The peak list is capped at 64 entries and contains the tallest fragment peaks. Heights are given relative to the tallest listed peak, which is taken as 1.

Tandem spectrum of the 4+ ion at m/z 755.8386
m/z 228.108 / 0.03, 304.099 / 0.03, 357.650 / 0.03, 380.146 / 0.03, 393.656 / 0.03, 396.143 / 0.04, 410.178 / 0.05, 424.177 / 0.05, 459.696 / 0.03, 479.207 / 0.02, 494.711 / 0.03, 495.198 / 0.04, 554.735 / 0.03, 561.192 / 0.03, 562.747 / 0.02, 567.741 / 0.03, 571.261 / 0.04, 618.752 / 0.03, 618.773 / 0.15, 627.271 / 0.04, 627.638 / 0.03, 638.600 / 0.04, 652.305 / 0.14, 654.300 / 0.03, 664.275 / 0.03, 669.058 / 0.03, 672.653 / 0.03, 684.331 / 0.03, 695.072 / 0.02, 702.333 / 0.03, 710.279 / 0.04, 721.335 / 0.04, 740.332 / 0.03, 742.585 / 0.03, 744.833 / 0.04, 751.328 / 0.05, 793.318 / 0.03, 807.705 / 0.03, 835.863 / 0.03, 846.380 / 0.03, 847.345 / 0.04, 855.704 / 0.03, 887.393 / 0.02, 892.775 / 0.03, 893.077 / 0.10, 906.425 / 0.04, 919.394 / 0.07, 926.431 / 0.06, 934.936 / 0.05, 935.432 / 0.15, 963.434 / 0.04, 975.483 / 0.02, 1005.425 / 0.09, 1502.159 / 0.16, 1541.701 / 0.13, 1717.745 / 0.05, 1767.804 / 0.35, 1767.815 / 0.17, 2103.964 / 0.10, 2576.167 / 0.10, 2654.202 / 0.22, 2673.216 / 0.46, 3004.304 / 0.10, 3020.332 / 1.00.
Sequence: [Formyl]-SMTPHQHASFTPETHPDKGLESNQC[Carbamidomethyl]R, probability 0.80
Assignments:
424.177 → b(7)++
459.696 → b(8)++
567.741 → b(10)-H2O++
618.752 → b(11)-NH3++
627.271 → b(11)++
652.305 → y(11)++
664.275 → y(5)+
669.058 → y(23)++++
672.653 → y(17)+++
710.279 → b(6)+
740.332 → b(13)++
751.328 → parent-H2O++++
793.318 → y(6)+
847.345 → b(7)+
906.425 → y(7)+
926.431 → y(16)-NH3++
934.936 → y(16)++
963.434 → y(8)+
1005.425 → b(9)+
1541.701 → y(13)+
1717.745 → b(15)+
1767.804 → y(15)+
2576.167 → y(22)+
2673.216 → y(23)+
3020.332 → parent+

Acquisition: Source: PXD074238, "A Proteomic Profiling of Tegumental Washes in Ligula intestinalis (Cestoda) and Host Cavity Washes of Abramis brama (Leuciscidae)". The study characterises the host–parasite interface between Ligula intestinalis plerocercoids and their fish host, the common bream. Proteomes of tegumental washes from the parasite surface and of body cavity washes from infected and uninfected bream were compared, with each sample run in duplicate. The sample: extract: PBS wash with protease inhibitors. Enzyme used for proteolysis: trypsin. Mass spectrometer used: timsTOF Pro.